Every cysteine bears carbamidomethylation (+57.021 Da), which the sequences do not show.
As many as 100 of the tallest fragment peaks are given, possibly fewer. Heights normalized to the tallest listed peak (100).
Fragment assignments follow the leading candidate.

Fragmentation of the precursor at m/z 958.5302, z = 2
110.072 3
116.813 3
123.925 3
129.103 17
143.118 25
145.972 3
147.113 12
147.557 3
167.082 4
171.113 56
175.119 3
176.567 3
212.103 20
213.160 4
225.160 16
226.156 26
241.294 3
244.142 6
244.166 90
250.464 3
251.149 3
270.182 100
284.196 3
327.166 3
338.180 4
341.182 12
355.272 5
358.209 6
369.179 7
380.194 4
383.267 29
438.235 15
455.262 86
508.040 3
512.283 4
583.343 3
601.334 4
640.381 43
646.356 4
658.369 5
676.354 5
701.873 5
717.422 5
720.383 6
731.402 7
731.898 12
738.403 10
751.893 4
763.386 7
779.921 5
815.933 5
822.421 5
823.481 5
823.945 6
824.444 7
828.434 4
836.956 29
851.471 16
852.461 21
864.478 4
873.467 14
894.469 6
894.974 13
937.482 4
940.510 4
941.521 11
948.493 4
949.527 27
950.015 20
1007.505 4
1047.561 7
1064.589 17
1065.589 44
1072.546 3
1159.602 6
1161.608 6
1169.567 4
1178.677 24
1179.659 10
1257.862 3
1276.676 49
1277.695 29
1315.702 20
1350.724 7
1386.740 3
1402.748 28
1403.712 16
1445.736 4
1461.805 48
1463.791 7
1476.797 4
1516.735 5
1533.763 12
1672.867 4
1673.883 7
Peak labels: [(147.113, "y1"), (244.166, "y2"), (358.209, "y3"), (455.262, "y4"), (640.381, "y6"), (852.461, "y8"), (1065.589, "y10"), (1178.677, "y11"), (1315.702, "y12"), (658.369, "y12++"), (1402.748, "y13"), (701.873, "y13++"), (823.945, "y15++"), (873.467, "y16++"), (171.113, "b2"), (270.182, "b3"), (383.267, "b4"), (601.334, "b6"), (738.403, "b7"), (851.471, "b8"), (1064.589, "b10"), (1276.676, "b12"), (1461.805, "b14"), (731.402, "b14++"), (779.921, "b15++"), (1672.867, "b16"), (836.956, "b16++"), (129.103, "y1-H2O"), (226.156, "y2-H2O"), (341.182, "y3-NH3"), (438.235, "y4-NH3"), (864.478, "y16-H2O++"), (720.383, "b7-H2O"), (1047.561, "b10-NH3"), (828.434, "b16-NH3++"), (143.118, "a2"), (355.272, "a4"), (949.527, "precursor-H2O++"), (950.015, "precursor-NH3++"), (212.103, "internal PN"), (213.160, "internal VL"), (251.149, "internal HL"), (338.180, "internal SHL"), (110.072, "immonium H"), (731.898, "b14++ isotope"), (824.444, "y15++ isotope"), (1673.883, "b16 isotope")]
Peptide call: AVVLMSHLGRPDGKPNPK
Chance of being right: 0.99
PTMs: none
Calculated mass: 1915.0462 Da
Precursor mass error: -0.2 ppm
Backbone bonds with an ion: 13 of 17
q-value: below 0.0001
Protein match: Phosphoglycerate kinase (pgk-1, P38667)
Species: Neurospora crassa
Measured neutral mass: 1915.046 Da
Order not shown by the fragments: A1-V2, G9-R10, P11-D12, G13-K14

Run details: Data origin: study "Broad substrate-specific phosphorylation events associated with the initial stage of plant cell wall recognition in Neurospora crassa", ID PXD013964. Sample source (organism): Neurospora crassa. Sample conditions: strain: FGSC 2489; genotype: wild type; medium: Vogel's salts, pre-grown on 2% sucrose; treatment: D-xylose; dose: 2 mM; time: 2 minute. Proteins were digested with trypsin. The experiment used Q Exactive as its mass spectrometer.